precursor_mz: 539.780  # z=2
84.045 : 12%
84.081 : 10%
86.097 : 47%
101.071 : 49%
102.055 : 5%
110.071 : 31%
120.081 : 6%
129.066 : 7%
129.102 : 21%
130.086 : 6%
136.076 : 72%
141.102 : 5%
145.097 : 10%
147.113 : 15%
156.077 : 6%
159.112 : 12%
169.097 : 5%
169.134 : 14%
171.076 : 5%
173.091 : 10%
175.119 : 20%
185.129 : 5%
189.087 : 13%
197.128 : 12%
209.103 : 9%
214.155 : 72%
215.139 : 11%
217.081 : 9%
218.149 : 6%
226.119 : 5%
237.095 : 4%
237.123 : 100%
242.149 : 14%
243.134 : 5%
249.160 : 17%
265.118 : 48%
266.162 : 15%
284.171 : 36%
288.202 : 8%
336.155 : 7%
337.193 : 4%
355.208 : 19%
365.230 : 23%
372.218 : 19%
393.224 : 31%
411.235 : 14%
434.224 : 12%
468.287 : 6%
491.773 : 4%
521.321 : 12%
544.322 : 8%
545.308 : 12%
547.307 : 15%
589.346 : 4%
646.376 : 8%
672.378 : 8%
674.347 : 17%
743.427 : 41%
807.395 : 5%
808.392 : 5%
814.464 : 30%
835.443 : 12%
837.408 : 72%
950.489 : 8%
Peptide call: (cam)-ALYEQEIR
Match confidence: 0.80
Not ruled out: anything else, 0.20
Measured neutral mass: 1077.545 Da
Fragment annotation:
84.045	E-H2O immonium
86.097	L/I immonium
101.071	a1
102.055	E immonium
129.066	b1
136.076	Y immonium
175.119	y1
214.155	a2
242.149	b2
288.202	y2
545.308	y4
674.347	y5
837.408	y6
950.489	y7

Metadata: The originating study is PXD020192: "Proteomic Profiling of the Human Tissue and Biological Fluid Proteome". The sample was taken from Homo sapiens. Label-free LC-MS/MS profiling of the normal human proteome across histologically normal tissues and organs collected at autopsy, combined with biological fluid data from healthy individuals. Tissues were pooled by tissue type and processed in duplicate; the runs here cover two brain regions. Conditions of this sample: material: frontal cortex; clinical group: normal. The proteins had been digested by trypsin. Instrument and fragmentation method: Q Exactive HF, HCD.